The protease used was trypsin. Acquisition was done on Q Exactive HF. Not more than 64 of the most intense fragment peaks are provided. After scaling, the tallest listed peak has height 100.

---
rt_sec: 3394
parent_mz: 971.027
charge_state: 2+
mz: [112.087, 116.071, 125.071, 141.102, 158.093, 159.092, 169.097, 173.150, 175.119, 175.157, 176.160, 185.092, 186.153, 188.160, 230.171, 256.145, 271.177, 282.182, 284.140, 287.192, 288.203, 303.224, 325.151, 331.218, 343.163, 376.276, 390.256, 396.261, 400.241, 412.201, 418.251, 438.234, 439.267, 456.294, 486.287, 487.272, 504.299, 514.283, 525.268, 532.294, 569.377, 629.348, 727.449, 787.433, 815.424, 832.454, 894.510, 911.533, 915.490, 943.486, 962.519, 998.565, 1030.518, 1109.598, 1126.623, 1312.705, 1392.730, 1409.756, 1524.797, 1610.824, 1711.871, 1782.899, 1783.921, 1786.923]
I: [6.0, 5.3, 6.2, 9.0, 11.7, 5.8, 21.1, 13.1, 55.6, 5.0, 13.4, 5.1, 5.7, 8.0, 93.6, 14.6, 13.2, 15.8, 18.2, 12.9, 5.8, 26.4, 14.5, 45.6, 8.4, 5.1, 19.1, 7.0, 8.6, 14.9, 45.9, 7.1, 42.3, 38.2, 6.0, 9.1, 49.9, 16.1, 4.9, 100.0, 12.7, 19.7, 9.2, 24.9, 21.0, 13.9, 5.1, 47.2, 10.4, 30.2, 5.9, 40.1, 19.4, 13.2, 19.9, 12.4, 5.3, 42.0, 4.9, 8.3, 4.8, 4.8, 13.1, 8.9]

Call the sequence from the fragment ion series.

A neutral mass of 1940.039 Da follows from the precursor at m/z 971.027 with charge 2+.

The y ions, taken from the C-terminus, build up from water plus a proton (19.018):
y1 175.119: +156.101 = R
y2 288.203: +113.084 = L/I
y4 456.294: +168.091 = a gap that could be A + P
y5 569.377: +113.083 = L/I
y7 727.449: +158.072 = a gap that could be A + S, or G + T
y9 911.533: +184.084 = a gap that could be P + S
y10 998.565: +87.032 = S
y11 1126.623: +128.058 = Q
y12 1312.705: +186.082 = W
y13 1409.756: +97.051 = P
y15 1610.824: +201.068 = a gap that could be N + S
Last y -> MH+ (whole peptide): 330.22 = T with the terminal +229.16

The b series goes from the N-terminus, and its starting value is a proton (1.007):
b1 331.218: +330.211 = T with the terminal +229.16
b2 418.251: +87.033 = S
b3 532.294: +114.043 = N
b4 629.348: +97.054 = P
b5 815.424: +186.076 = W
b6 943.486: +128.062 = Q
b7 1030.518: +87.032 = S

Combined: [+229.1629]-TSNPWQS[184.084][158.072]L[168.091]LR. These steps give only the mass of each gap. Any L could be I.

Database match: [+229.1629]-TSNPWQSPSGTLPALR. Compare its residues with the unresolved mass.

- PS: calculated 184.085, observed 184.084
- GT: calculated 158.069, observed 158.072
- PA: calculated 168.090, observed 168.091
Whole peptide: calculated 1940.032 Da, measured 1940.039.

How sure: 99%
Fragment ions: 175.119 (y1) | 288.203 (y2) | 456.294 (y4) | 569.377 (y5) | 727.449 (y7) | 911.533 (y9) | 998.565 (y10) | 1126.623 (y11) | 1312.705 (y12) | 1409.756 (y13) | 1610.824 (y15) | 331.218 (b1) | 418.251 (b2) | 532.294 (b3) | 629.348 (b4) | 815.424 (b5) | 943.486 (b6) | 1030.518 (b7) | 158.093 (y1-NH3) | 271.177 (y2-NH3) | 439.267 (y4-NH3) | 894.510 (y9-NH3) | 1109.598 (y11-NH3) | 1392.730 (y13-NH3) | 400.241 (b2-H2O) | 514.283 (b3-H2O) | 303.224 (a1) | 390.256 (a2) | 504.299 (a3) | 787.433 (a5) | 915.490 (a6) | 962.519 (precursor-NH3++) | 141.102 (internal PA-CO) | 169.097 (internal PA) | 185.092 (internal SP) | 256.145 (internal PW-CO) | 282.182 (internal LPA) | 284.140 (internal PW) | 343.163 (internal PSGT) | 412.201 (internal PWQ) | 112.087 (imm(R-NH3)) | 159.092 (imm(W)) | 230.171 (intact tag)